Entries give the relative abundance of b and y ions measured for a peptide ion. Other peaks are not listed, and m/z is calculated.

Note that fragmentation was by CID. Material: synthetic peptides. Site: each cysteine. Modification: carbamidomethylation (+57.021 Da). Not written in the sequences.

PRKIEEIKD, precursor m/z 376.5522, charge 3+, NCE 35
134.045/33 = y1
191.632/4 = b3++
248.174/26 = b4++
254.161/13 = b2
262.140/15 = y2
312.695/15 = b5++
317.158/2 = y5++
382.256/15 = b3
433.758/100 = b7++
437.748/4 = y7++
495.340/11 = b4
497.806/74 = b8++
504.266/22 = y4
515.798/7 = y8++
624.383/7 = b5
633.309/15 = y5
753.425/11 = b6
866.509/37 = b7

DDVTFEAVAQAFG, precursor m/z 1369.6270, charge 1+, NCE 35
663.346/2 = y7
778.325/5 = b7
877.394/18 = b8
948.431/20 = b9
1076.490/12 = b10
1147.527/100 = b11
1294.595/82 = b12

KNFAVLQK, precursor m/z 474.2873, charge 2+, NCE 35
147.113/10 = y1
243.145/6 = b2
244.166/3 = y4++
275.171/13 = y2
337.205/1 = b6++
353.218/2 = y6++
388.255/48 = y3
390.214/33 = b3
401.235/2 = b7++
410.240/1 = y7++
461.251/23 = b4
487.324/27 = y4
558.361/100 = y5
560.319/38 = b5
673.403/30 = b6
705.429/22 = y6
801.462/37 = b7
819.472/4 = y7

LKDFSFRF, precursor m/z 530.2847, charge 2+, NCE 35
242.186/17 = b2
322.187/2 = y2
357.213/10 = b3
447.745/12 = b7++
469.256/5 = y3
473.743/32 = y7++
504.282/3 = b4
556.288/13 = y4
591.314/1 = b5
703.356/24 = y5
818.383/100 = y6
894.483/1 = b7
946.478/1 = y7

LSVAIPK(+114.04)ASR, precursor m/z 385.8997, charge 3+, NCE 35
201.123/7 = b2
262.151/2 = y2
288.167/1 = y4++
333.188/7 = y3
336.693/100 = y5++
371.229/9 = b4
393.235/3 = y6++
428.754/6 = y7++
478.288/19 = y8++
484.313/10 = b5
521.804/10 = y9++
672.379/6 = y5